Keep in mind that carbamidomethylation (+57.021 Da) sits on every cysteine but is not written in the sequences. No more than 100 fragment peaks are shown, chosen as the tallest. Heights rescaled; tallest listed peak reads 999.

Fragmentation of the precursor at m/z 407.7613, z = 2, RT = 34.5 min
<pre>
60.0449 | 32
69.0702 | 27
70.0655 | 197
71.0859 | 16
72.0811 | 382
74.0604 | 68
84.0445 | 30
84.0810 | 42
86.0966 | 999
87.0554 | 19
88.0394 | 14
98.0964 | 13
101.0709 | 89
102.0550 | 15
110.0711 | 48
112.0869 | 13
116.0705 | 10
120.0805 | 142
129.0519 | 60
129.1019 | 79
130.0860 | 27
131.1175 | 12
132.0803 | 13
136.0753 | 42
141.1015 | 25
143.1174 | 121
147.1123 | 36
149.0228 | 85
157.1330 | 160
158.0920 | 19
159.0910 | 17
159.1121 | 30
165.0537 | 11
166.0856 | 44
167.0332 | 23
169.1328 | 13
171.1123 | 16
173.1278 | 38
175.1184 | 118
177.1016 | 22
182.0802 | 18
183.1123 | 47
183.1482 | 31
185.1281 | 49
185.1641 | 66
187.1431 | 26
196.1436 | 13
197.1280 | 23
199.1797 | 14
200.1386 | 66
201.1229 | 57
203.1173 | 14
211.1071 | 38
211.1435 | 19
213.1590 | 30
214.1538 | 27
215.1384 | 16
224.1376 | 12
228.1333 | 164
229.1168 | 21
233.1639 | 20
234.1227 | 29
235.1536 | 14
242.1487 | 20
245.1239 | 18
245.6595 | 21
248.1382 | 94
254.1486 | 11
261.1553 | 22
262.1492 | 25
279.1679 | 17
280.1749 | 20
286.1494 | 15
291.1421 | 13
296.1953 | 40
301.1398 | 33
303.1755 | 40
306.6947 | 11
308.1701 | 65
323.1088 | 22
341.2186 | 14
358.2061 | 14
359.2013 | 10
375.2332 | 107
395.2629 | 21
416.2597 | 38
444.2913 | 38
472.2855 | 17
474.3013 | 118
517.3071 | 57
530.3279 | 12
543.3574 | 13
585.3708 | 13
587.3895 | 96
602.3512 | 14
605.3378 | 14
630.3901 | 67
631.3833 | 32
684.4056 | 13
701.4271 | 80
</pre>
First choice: INIVLSR - highly likely
Mods: none | Elemental formula: C36H67N11O10 | Error: +1.0 ppm | Observed mass: 813.508 Da | Stretches of unproven order: none
Fragment ions: 86.0966: Imm-L/I | 72.0811: Imm-V | 228.1333: b2 | 175.1184: y1 | 474.3013: y4 | 375.2332: y3 | 587.3895: y5 | 701.4271: y6 | 200.1386: a2 | 185.1641: int IV-CO | 201.1229: int LS | 183.1123: int LS-H2O | 173.1278: int LS-CO | 211.1071: b2-NH3 | 60.0449: Imm-S | 213.1590: int IV | 262.1492: y2 | 87.0554: Imm-N | 158.0920: y1-NH3 | 245.1239: y2-NH3 | 358.2061: y3-NH3 | 341.2186: b3 | 684.4056: y6-NH3 | 112.0869: Imm-R-NH3

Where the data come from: Experimental condition: genotype: wild type; material: liver. Protease used: trypsin. Peptides were fragmented with HCD.